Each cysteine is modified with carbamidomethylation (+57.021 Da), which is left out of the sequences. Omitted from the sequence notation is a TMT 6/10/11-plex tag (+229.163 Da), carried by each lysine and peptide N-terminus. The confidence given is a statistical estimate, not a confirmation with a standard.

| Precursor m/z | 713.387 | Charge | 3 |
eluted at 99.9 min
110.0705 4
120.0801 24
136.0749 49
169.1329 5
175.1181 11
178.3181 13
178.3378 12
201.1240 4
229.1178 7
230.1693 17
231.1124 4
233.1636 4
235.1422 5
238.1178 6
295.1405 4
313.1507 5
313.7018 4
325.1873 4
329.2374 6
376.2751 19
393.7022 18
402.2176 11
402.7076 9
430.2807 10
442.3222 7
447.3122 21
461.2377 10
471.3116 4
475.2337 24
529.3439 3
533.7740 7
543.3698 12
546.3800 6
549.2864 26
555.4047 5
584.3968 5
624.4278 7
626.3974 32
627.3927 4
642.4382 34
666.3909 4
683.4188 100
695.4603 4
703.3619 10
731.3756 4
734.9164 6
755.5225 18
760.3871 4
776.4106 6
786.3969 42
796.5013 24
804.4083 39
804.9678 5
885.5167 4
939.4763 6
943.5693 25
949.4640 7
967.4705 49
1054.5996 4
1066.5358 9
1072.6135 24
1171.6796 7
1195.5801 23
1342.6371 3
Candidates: {"GDFPGTYVEFLGPVALAR": "very strong, 99%"}
Mods: only the fixed ones | Calculated mass: 2137.1411 Da | Explained intensity: 66% | Bond coverage: 13 of 17 | Protein: Phosphatidylinositol 3-kinase regulatory subunit beta (PIK3R2, O00459) | Position in protein: 68-85 | Taxon: Homo sapiens | Residues the ladder does not order: G1-D2, P4-G5, A15-A17
Explained peaks: 683.4188 y7; 136.0749 immonium Y; 967.4705 b7; 786.3969 b6-H2O; 804.4083 b6; 626.3974 y6; 549.2864 b3; 943.5693 y9; 1072.6135 y10; 796.5013 y8; 120.0801 immonium F; 1195.5801 b9; 230.1693 intact tag; 402.2176 b2; 175.1181 y1; 703.3619 b5; 430.2807 y4; 1066.5358 b8; 949.4640 b7-H2O; 229.1178 int(VE); 1171.6796 y11; 939.4763 a7; 776.4106 a6; 666.3909 y7-NH3; 325.1873 int(GPVA); 1054.5996 y10-H2O; 313.7018 y6++; 201.1240 int(VE-CO); 529.3439 y5; 1342.6371 b10

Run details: This sample is of Homo sapiens origin. Experimental condition: material: cultured cells. The proteins had been digested by trypsin. Instrument: Orbitrap Fusion Lumos; fragmentation: HCD.